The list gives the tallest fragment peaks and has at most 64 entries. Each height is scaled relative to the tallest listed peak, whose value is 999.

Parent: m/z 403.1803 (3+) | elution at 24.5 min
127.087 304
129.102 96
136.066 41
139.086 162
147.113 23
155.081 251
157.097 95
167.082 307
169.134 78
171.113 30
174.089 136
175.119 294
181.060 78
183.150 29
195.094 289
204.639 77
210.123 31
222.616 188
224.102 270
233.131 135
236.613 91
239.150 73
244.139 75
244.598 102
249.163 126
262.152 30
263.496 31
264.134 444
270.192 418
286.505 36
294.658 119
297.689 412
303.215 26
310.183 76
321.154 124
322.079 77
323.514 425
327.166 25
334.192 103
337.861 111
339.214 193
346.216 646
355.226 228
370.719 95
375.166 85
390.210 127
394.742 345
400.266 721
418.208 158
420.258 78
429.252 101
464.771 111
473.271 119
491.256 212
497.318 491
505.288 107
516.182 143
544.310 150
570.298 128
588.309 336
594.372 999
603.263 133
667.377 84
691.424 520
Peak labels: {"175.119": "y1", "303.215": "y2", "400.266": "y3", "497.318": "y4", "249.163": "y4 2+", "594.372": "y5", "297.689": "y5 2+", "691.424": "y6", "346.216": "y6 2+", "394.742": "y7 2+", "263.496": "y7 3+", "429.252": "y8-H3PO4 2+", "464.771": "y9-H3PO4 2+", "155.081": "b2-H3PO4", "322.079": "b3-H3PO4", "516.182": "b5-H3PO4", "420.258": "int(PPPK)"}
Sequence: T(ph)AS(ph)PPPPPKR
Assignment confidence: 0.99
Modified residues: phosphorylation on T1 and phosphorylation on S3
Chemical formula: C47H80N14O19P2
Matched intensity: 44%
Bonds covered: 7 of 9
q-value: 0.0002
From protein: Serine/arginine repetitive matrix protein 1 (SRRM1, Q8IYB3)

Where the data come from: The biological source of the sample is Homo sapiens. The sample: material: cancer cell line. Cleavage enzyme: trypsin. The data come from Q Exactive Plus.